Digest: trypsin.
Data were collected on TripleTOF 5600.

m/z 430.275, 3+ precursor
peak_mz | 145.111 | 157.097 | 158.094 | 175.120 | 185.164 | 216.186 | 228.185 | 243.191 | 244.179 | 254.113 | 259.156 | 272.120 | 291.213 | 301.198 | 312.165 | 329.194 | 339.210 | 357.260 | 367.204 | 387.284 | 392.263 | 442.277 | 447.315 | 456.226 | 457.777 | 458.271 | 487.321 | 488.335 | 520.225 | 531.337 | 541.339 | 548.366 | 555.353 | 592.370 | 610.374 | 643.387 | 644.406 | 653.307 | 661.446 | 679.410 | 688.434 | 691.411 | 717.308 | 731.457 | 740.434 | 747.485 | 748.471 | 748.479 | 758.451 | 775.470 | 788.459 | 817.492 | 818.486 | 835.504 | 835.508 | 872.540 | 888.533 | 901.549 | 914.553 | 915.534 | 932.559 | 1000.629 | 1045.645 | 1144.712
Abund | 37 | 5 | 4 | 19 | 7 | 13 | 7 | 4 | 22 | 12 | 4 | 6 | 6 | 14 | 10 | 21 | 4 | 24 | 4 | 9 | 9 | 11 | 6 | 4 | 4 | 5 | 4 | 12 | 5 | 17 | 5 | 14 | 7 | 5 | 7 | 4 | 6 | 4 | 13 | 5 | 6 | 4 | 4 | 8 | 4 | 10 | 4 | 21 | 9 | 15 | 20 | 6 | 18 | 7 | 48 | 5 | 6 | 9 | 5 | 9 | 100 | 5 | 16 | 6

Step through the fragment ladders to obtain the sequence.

The precursor appears at m/z 430.275 with charge 3+; its neutral mass is 1287.803 Da.

y ladder (C-terminus first), start = water + proton (19.018):
y1 175.120: +156.102 = R
y2 447.315: +272.195 = K(+144.10)
y3 548.366: +101.051 = T
y4 661.446: +113.080 = L/I
y5 748.479: +87.033 = S
y6 835.508: +87.029 = S
y7 932.559: +97.051 = P
y8 1045.645: +113.086 = L/I
From the last y ion to the intact peptide (MH+): 243.17 = V with the terminal +144.10

b ions: N-terminus first, starting mass one proton (1.007):
b1 244.179: +243.172 = V with the terminal +144.10
b2 357.260: +113.081 = L/I
b4 541.339: +184.079 = a gap, perhaps P + S

With a calculated mass of 1287.812 Da, [iTRAQ4plex]-VLPSSITK[iTRAQ4plex]R is the matched peptide. Caveat: nothing in these steps tells L from I.

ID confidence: 99%
Assignments:
- 145.111: whole tag
- 158.094: y1-NH3
- 175.120: y1
- 216.186: a1
- 244.179: b1
- 357.260: b2
- 447.315: y2
- 457.777: y7-H2O^2
- 458.271: y7-NH3^2
- 531.337: y3-NH3
- 541.339: b4
- 548.366: y3
- 610.374: b5-H2O
- 661.446: y4
- 731.457: y5-NH3
- 748.479: y5
- 758.451: PSSITK[iTRAQ4plex] internal
- 817.492: y6-H2O
- 818.486: y6-NH3
- 835.508: y6
- 914.553: y7-H2O
- 915.534: y7-NH3
- 932.559: y7
- 1045.645: y8